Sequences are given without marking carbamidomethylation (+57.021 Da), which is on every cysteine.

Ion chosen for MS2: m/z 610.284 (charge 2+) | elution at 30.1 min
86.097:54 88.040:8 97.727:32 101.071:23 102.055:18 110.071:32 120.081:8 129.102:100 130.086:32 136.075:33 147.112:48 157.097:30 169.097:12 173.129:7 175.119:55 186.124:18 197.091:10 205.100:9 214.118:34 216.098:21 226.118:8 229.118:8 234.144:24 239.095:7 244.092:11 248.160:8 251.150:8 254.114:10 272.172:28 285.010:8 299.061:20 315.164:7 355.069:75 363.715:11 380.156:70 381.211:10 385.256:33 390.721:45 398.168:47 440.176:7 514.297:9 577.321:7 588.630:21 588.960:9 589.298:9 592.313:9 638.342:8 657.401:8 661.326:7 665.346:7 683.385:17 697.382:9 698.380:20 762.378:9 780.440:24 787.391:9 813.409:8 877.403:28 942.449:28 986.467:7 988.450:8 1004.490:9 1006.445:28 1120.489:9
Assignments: 86.097 -> immonium L/I; 88.040 -> immonium D; 102.055 -> immonium E; 175.119 -> y(1); 186.124 -> a(2); 197.091 -> b(2)-NH3; 214.118 -> b(2); 315.164 -> a(3); 385.256 -> y(3); 440.176 -> b(4)-H2O; 514.297 -> y(4); 661.326 -> y(5); 698.380 -> y(6)-CH4SO; 762.378 -> y(6); 813.409 -> y(7)-CH4SO; 877.403 -> y(7); 942.449 -> y(8)-CH4SO; 988.450 -> y(8)-H2O; 1006.445 -> y(8); 1120.489 -> y(9)
Top hit: VNEDTM[Oxidation]EPLR
Est. probability: 99%
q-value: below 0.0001
Protein's organism: Mus musculus
Precursor neutral mass: 1218.553 Da
Residues the ladder does not order: P8-L9

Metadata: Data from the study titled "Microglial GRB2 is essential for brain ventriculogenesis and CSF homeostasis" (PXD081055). Sample organism: Mus musculus. Peptides were produced with trypsin as the protease. Run on Q Exactive Plus, fragmented with HCD.